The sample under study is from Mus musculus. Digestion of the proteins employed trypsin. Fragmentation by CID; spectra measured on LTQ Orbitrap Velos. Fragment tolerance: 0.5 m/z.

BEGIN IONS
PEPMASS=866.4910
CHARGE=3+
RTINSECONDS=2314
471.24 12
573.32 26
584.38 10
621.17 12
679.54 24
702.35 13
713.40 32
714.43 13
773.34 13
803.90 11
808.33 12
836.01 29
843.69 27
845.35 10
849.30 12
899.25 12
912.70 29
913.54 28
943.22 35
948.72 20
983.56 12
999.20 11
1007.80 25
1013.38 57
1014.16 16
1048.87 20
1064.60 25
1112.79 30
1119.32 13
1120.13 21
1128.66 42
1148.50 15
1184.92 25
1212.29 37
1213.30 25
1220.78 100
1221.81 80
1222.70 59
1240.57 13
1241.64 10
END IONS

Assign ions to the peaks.
573.32: y(5), 702.35: y(6), 773.34: y(7), 679.54: y(10)++, 808.33: y(12)++, 843.69: y(13)++, 943.22: y(15)++, 1007.80: y(16)++, 471.24: b(2), 584.38: b(3), 713.40: b(4), 983.56: b(7), 1240.57: b(9), 948.72: b(13)++, 1013.38: b(14)++, 1048.87: b(15)++, 1112.79: b(16)++, 1148.50: b(17)++, 1212.29: b(18)++, 1119.32: y(18)-H2O++, 621.17: b(9)++ or y(9)-H2O++, 714.43: b(4) isotope, 1241.64: b(9) isotope

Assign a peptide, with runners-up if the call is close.
(tmt)-LQLEAQAQEVQK(tmt)AEAQAQR
Match probability: 0.99

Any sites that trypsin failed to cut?
Yes; the enzyme missed 1, after K12.